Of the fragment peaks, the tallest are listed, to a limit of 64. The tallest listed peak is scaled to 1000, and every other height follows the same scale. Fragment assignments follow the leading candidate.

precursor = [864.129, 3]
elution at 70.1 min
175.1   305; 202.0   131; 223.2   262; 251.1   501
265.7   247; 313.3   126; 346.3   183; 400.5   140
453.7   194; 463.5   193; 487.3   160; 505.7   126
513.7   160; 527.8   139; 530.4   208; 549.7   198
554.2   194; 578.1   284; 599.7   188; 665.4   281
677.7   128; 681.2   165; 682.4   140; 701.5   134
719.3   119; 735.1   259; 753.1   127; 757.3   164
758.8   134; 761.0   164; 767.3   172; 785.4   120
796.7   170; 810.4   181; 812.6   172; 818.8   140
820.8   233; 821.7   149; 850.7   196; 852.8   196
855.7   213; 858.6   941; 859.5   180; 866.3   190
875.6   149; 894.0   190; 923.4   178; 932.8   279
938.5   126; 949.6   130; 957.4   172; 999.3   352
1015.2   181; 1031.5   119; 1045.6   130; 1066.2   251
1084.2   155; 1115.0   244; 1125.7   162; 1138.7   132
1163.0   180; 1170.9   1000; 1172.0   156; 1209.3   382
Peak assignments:
* 175.1 = y1+
* 530.4 = y4+
* 665.4 = y11++
* 957.4 = y16++
* 1015.2 = y17++
* 1170.9 = y20++
* 818.8 = y21+++
* 251.1 = b2+
* 463.5 = b4+
* 866.3 = b15++
* 313.3 = y2-H2O+
* 346.3 = b3-H2O+
* 223.2 = a2+
* 858.6 = precursor-H2O+++
Top candidate: HLLVVDQVENDAREITLDQARR (prob. 99%)
PTMs: none
Elemental formula: C109H184N36O37
Monoisotopic mass: 2589.3623 Da
Explained intensity: 34%
Backbone bonds with an ion: 9 of 21
Source protein: Transcription termination/antitermination protein NusA (nusA, A0A2N9AQV6)
Location: 67-88
Species: Methylorubrum extorquens
Order not fixed by the main ion series: L3-V4, Q7-D11, A12-I15, T16-D18, Q19-R21

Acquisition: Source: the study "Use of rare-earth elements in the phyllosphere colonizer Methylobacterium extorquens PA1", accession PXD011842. The biological material was derived from Methylorubrum extorquens PA1. Conditions of this sample: strain: PA1; material: bacterial cells. The peptides result from digestion with trypsin. Mass spectrometer Orbitrap Fusion, fragmentation HCD. Fragment m/z values are accurate only to about 0.5.